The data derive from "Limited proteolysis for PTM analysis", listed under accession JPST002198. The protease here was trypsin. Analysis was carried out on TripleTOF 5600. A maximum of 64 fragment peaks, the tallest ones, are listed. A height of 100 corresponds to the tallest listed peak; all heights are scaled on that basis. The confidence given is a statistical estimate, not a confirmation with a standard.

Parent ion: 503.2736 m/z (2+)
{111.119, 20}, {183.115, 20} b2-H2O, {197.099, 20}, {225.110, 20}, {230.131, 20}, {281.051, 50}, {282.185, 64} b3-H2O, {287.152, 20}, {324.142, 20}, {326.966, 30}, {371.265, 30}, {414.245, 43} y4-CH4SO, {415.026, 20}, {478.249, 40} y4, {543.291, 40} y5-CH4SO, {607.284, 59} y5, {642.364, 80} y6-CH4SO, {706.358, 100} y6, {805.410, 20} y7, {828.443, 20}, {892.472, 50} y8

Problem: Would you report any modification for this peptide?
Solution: Yes. Reportable: oxidation on M7.

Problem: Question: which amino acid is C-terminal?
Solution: R, that is, arginine.

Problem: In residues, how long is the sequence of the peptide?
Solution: Residue count: 9.

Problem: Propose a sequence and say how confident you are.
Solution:
1. ISVVEVM[Oxidation]GR | confident, 99%

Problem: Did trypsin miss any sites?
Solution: It has none.

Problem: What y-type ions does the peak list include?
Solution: y4, y5, y6, y7 and y8.